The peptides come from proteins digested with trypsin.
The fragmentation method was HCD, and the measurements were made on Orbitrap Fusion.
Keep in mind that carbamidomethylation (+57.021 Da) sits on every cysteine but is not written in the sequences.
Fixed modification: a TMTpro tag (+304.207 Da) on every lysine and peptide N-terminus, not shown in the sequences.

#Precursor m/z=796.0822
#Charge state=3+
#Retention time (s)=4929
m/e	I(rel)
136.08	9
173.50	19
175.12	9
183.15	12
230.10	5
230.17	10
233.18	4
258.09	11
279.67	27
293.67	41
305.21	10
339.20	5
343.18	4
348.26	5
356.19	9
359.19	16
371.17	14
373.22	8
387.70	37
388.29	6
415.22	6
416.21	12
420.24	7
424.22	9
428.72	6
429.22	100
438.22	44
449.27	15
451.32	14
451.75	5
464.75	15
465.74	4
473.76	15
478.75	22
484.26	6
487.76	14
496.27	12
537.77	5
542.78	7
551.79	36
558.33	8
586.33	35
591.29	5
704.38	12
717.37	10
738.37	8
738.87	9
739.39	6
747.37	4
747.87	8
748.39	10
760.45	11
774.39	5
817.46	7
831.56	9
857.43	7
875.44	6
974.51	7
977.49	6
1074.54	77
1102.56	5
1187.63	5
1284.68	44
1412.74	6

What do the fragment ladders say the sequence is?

Precursor (3+) at m/z 796.0822: neutral mass 2385.225 Da.

The y ladder begins at 19.018 (water plus a proton) and is read from the C-terminus:
y1 175.12: +156.10 = R
y3 373.22: +198.10 = possibly P + T
y5 591.29: +218.07 = possibly A + M(+15.99), or M + S
y6 704.38: +113.09 = L/I
y7 817.46: +113.08 = L/I
y8 977.49: +160.03 = C(+57.02)
y9 1074.54: +97.05 = P
y10 1187.63: +113.09 = L/I
y11 1284.68: +97.05 = P
y12 1412.74: +128.06 = Q
How far from the last y ion to MH+? 973.49 = residues left unassigned

b ladder from the N-terminus, baseline proton = 1.007:
b2 449.27: +448.26 = possibly G + S, after taking off the terminal +304.21
b3 586.33: +137.06 = H
b4 717.37: +131.04 = M
b5 774.39: +57.02 = G
b6 875.44: +101.05 = T
b7 974.51: +99.07 = V
b8 1102.56: +128.05 = Q

Together the steps give {448.26}HMGTVQPLPCLL{218.07}{198.10}R, with each open stretch written as its mass. Read L as L or I.

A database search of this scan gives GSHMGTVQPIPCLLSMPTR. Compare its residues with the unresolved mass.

448.26: [+304.2071]-GS, 448.261 by calculation
218.07: SM, 218.073 by calculation
198.10: PT, 198.100 by calculation
The whole peptide comes to 2385.229 Da, against 2385.225 measured.

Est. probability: 99%
Marked peaks:
mz,ion
175.12,y1
230.10,int(PC-CO)
258.09,int(PC)
293.67,b3++
305.21,tag ion
339.20,int(QPI)
356.19,y3-NH3
359.19,b4++
371.17,int(IPC)
373.22,y3
387.70,b5++
429.22,b6-H2O++
438.22,b6++
449.27,b2
478.75,b7-H2O++
484.26,int(IPCL)
487.76,b7++
537.77,y9++
542.78,b8-H2O++
551.79,b8++
558.33,a3
586.33,b3
591.29,y5
704.38,y6
717.37,b4
774.39,b5
817.46,y7
857.43,b6-H2O
875.44,b6
974.51,b7
977.49,y8
1074.54,y9
1102.56,b8
1187.63,y10
1284.68,y11
1412.74,y12